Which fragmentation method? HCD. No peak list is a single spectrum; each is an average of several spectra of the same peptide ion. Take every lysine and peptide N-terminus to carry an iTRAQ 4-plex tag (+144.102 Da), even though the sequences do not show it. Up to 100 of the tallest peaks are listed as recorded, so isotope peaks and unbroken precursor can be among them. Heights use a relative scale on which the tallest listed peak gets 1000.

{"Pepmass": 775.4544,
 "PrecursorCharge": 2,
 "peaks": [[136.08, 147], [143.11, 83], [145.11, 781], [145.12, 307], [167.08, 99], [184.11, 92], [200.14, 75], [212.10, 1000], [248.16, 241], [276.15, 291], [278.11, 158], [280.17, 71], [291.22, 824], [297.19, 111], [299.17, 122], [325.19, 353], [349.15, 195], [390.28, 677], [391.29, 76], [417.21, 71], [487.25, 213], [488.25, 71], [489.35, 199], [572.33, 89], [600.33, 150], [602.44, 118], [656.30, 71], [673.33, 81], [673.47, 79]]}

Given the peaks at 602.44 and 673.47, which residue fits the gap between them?
Spacing 71.03 -> alanine (A), residue mass 71.04.

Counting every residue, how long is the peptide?
The peptide has 11 residues.

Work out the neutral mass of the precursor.
First m/z − 1.00728, then × 2: 1548.894 Da.

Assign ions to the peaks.
291.22 → y1
390.28 → y2
489.35 → y3
602.44 → y4
673.47 → y5
276.15 → b1
487.25 → b3
600.33 → b4
248.16 → a1
572.33 → a4
184.11 → int. PN-CO
212.10 → int. PN
278.11 → int. YN
299.17 → int. NAL
325.19 → int. PNI
349.15 → int. YNA
488.25 → int. PNIY
673.33 → int. PNIYNA
136.08 → imm(Y)
145.11 → tag ion
391.29 → y2 M+1

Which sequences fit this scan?
- MPNIYNALVVK - 99%

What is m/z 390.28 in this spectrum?
The ion y2 accounts for m/z 390.28: the last 2 residues (VK), charge 1+.